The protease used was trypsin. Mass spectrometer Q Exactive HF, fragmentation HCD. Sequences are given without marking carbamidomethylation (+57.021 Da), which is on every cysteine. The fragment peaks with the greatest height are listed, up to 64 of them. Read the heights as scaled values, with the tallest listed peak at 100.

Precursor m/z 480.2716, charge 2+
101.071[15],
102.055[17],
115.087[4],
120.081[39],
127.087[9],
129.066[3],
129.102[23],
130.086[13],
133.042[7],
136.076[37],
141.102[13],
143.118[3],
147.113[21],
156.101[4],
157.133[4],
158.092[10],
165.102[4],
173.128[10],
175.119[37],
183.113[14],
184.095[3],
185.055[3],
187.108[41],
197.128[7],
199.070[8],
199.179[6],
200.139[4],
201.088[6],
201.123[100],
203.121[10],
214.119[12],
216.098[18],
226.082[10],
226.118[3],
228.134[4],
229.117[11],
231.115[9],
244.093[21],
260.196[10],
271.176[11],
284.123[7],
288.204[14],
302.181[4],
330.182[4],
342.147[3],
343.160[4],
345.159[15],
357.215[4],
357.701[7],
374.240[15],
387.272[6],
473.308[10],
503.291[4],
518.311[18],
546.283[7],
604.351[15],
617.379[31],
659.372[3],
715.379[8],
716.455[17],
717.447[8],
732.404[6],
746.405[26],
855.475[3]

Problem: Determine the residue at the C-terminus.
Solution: R, arginine.

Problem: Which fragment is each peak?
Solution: [(102.055, "imm. E"), (158.092, "y1-NH3"), (175.119, "y1"), (216.098, "a2"), (226.082, "b2-H2O"), (244.093, "b2"), (271.176, "y2-NH3"), (288.204, "y2"), (330.182, "int(VVM)"), (343.160, "b3"), (387.272, "y3"), (518.311, "y4"), (617.379, "y5"), (716.455, "y6")]

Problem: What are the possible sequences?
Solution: NEVVMVLR
Est. probability: 0.99
Next best: none

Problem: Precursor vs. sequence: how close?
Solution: Taking 480.2708 as the calculated m/z, the error equals +1.7 ppm.

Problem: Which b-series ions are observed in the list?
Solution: b2 and b3.

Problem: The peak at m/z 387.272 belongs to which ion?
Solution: The peak at m/z 387.272 is assigned to y3, which represents the last 3 residues (VLR), charge 1+.